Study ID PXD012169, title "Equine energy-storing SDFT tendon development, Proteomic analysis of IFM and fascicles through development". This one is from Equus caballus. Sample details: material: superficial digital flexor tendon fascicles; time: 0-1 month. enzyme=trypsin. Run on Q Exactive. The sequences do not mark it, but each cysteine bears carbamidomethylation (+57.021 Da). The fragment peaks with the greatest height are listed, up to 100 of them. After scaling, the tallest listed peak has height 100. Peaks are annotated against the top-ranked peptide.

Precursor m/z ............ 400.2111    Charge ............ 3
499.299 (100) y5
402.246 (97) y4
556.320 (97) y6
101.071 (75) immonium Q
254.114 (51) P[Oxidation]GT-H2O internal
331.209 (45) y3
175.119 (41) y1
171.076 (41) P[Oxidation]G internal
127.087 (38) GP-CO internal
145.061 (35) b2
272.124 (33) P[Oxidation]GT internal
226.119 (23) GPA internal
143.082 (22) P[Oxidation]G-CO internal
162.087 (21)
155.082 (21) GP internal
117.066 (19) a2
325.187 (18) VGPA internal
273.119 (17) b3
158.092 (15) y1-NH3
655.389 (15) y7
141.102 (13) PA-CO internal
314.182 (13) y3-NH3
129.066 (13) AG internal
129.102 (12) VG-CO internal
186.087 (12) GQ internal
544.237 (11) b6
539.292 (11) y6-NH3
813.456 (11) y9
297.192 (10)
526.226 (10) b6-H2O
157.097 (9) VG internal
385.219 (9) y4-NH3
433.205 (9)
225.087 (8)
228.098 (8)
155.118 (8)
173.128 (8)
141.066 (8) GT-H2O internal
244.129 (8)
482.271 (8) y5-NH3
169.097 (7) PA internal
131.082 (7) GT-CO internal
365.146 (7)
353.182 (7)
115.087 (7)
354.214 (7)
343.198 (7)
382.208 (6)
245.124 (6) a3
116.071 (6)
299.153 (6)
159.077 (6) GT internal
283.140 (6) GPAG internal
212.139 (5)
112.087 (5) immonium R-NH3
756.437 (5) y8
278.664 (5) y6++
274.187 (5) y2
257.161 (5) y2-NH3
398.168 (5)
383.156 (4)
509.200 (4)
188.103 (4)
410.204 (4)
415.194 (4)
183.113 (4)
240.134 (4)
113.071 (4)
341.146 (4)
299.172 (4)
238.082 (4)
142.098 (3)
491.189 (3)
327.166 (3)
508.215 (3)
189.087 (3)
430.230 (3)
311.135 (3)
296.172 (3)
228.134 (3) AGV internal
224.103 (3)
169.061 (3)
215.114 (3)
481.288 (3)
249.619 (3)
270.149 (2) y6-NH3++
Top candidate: SGQP[Oxidation]GTVGPAGVR 90%
Mods: oxidation on P4 | Calculated monoisotopic mass: 1197.6102 Da | Precursor mass error: +1.1 ppm | Explained intensity: 81% | Backbone bonds with an ion: 11 of 12 | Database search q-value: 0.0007 | Taxon: Equus caballus | Neutral mass: 1197.611 Da